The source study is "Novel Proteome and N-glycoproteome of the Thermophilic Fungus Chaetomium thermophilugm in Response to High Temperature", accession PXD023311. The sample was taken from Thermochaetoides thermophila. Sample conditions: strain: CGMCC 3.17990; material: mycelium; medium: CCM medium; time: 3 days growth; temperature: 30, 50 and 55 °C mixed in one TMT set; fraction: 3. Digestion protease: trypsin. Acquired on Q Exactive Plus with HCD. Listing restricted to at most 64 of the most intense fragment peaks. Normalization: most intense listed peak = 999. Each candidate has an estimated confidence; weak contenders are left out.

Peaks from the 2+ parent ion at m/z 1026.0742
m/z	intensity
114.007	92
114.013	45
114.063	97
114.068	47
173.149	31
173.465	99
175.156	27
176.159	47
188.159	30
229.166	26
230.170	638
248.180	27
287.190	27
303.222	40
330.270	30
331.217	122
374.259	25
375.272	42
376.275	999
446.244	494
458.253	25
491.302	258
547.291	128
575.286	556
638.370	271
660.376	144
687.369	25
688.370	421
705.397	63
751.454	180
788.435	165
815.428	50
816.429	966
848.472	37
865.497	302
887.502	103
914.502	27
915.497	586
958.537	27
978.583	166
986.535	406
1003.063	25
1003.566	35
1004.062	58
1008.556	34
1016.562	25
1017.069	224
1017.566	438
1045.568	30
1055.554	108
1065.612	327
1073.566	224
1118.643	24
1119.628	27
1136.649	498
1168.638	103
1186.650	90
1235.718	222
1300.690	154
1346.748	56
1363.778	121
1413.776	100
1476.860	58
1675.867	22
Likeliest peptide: (tmt)-TDELQVASLNLFDK(tmt) - 99%
PTMs: a TMT 6/10/11-plex tag on the N-terminus and a TMT 6/10/11-plex tag on K14
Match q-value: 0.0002
Precursor neutral mass: 2050.134 Da
Residues the ladder does not order: none
Fragment ions: 230.17 = intact tag, 303.22 = a1, 331.22 = b1, 376.28 = y1, 446.24 = b2, 491.30 = y2, 547.29 = a3, 575.29 = b3, 638.37 = y3, 660.38 = a4, 688.37 = b4, 751.45 = y4, 788.44 = a5, 816.43 = b5, 848.47 = y5-NH3, 865.50 = y5, 887.50 = a6, 915.50 = b6, 958.54 = a7, 978.58 = y6, 986.54 = b7, 1017.07 = parent-H2O++, 1017.57 = parent-NH3++, 1045.57 = a8, 1055.55 = b8-H2O, 1065.61 = y7, 1073.57 = b8, 1118.64 = y8-H2O, 1119.63 = y8-NH3, 1136.65 = y8, 1168.64 = b9-H2O, 1186.65 = b9, 1235.72 = y9, 1300.69 = b10, 1346.75 = y10-NH3, 1363.78 = y10, 1413.78 = b11, 1476.86 = y11, 1675.87 = b13